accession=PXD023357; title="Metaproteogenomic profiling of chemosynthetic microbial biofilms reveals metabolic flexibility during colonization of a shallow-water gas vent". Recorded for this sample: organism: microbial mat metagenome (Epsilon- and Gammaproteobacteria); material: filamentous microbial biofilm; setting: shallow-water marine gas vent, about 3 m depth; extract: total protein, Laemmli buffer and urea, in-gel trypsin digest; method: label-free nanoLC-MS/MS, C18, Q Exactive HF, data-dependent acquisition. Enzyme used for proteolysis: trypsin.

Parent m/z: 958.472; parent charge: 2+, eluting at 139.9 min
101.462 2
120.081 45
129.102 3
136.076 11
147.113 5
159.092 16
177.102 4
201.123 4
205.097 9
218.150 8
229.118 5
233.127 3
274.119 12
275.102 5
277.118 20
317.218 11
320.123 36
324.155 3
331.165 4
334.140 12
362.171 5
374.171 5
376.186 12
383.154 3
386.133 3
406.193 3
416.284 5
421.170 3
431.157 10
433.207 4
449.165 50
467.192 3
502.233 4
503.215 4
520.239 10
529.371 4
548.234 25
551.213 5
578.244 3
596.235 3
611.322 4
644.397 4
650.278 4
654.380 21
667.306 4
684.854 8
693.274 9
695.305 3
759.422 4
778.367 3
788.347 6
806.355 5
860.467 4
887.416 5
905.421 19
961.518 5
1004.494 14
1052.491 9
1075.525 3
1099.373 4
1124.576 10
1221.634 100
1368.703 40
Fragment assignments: y1 +K (147.113), y2 +A (218.150), y3 +V (317.218), y4 +V (416.284), y5 +L (529.371), y6 +D (644.397), y7 +D (759.422), y8 +T (860.467), y9 +T (961.518), y10 +Y (1124.576), y11 +P (1221.634), y11(2+) (611.322), y12 +F (1368.703), y12(2+) (684.854), b3 +DGF (320.123), b4 +E (449.165), b5 +V (548.234), b6 +F (695.305), y1-18 (129.102), y2-17 (201.123), b4-18 (431.157), a4 (421.170), a5 (520.239), a6 (667.306), internal-GF-28 (177.102), internal-GF (205.097), internal-EV (229.118), internal-FE (277.118), internal-GFE (334.140), internal-PYT (362.171), internal-FEV (376.186), internal-GFEV (433.207), internal-PYTTD (578.244), internal-PYTTDD (693.274), immonium F (120.081), immonium Y (136.076)
ID: DGFEVFPYTTDDLVVAK, near certain
Modifications: none
Calculated mass: 1914.9251 Da
Cleavages seen: 14 of 16
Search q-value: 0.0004